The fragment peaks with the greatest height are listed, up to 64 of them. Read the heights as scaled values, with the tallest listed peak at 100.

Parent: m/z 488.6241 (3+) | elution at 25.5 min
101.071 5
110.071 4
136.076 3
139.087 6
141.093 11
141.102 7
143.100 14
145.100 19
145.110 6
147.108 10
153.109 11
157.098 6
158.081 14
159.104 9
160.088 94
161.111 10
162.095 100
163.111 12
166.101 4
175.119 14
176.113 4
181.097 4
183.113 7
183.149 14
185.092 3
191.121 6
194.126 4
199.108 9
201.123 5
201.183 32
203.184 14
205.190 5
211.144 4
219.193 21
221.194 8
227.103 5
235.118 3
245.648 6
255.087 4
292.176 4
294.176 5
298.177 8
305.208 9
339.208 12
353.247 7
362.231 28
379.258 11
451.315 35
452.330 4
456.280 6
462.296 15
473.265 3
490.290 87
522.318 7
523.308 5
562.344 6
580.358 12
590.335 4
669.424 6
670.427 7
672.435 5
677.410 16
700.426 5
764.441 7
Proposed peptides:
1) (itraq8)-GQPLSPEK(itraq8) 99%
Modified residues: an iTRAQ 8-plex tag on the N-terminus and an iTRAQ 8-plex tag on K8; Mass error: -6.8 ppm; Bond coverage: 6 of 7; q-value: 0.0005; Order taken from the database: P3-L4
Marked peaks: {"b(2)": 490.29, "y(1)": 451.32, "b(1)": 362.23, "y(3)": 677.41, "a(2)": 462.30, "y(3)++": 339.21, "y(2)": 580.36, "cleaved tag": 305.21, "y(4)": 764.44, "y(2)-H2O": 562.34, "Q immonium": 101.07, "b(4)": 700.43, "a(4)": 672.44, "b(2)-NH3": 473.27}

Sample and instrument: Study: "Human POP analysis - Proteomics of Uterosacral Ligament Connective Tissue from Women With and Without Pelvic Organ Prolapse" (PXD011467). Source species: Homo sapiens. The study looks for proteins that differ in uterosacral ligament connective tissue between women with pelvic organ prolapse and control women. Tissue from four prolapse patients and four controls was labelled with iTRAQ, and the labelled samples were pooled and analysed together; candidates were checked by western blot. The sample: material: uterosacral ligament connective tissue. Proteolysis was carried out with trypsin. Mass spectrometer: Q Exactive.